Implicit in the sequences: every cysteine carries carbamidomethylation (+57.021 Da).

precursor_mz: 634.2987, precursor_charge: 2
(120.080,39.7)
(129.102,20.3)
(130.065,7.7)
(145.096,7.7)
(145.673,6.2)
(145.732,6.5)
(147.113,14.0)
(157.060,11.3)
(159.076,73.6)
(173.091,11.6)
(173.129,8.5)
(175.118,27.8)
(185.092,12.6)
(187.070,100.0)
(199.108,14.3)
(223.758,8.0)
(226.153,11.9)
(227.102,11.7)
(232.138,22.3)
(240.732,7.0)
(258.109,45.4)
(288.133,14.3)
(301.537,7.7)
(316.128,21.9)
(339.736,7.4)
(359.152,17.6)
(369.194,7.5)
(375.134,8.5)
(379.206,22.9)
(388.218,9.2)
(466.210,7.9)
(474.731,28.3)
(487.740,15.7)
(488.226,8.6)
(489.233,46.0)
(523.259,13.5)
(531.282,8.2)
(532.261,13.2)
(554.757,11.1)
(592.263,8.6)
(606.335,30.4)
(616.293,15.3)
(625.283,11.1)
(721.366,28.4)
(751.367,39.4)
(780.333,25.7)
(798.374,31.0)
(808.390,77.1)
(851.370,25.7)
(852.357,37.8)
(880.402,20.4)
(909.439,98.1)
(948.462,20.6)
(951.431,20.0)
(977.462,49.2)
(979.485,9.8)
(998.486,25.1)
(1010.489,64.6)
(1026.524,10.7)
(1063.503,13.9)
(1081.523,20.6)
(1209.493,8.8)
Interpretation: DAATTSDNLFGR
Confidence: 99%
Formula: C52H82N16O21
Monoisotopic mass: 1266.5840 Da
Error: -0.9 ppm
Intensity explained: 51%
Backbone bonds with an ion: 9 of 11
Source protein: Rad21_Rec8 domain-containing protein (coh-1, A0A131MBD0)
Location: 193-204
Species: Caenorhabditis elegans
Order taken from the database: D1-A2, N8-L9
Fragment annotation: 187.070 [b2], 909.439 [y8], 808.390 [y7], 159.076 [a2], 1010.489 [y9], 258.109 [b3], 120.080 [imm. F], 606.335 [y5], 721.366 [y6], 175.118 [y1], 379.206 [y3], 232.138 [y2], 1081.523 [y10], 359.152 [b4], 1063.503 [y10-H2O], 532.261 [y10-H2O²⁺], 173.091 [AT internal], 625.283 [prec-H2O²⁺], 145.096 [AT-CO internal]

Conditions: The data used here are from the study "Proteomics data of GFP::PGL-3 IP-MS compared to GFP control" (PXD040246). The analysed material came from Caenorhabditis elegans. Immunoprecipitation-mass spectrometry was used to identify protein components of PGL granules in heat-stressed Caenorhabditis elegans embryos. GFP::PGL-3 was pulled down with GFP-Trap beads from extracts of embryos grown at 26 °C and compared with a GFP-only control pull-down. Experimental condition: material: embryos; treatment: heat stress (26 °C); extract: GFP-Trap immunoprecipitation. Proteolytic enzyme: trypsin. Which instrument and fragmentation? Orbitrap Exploris 480 and HCD.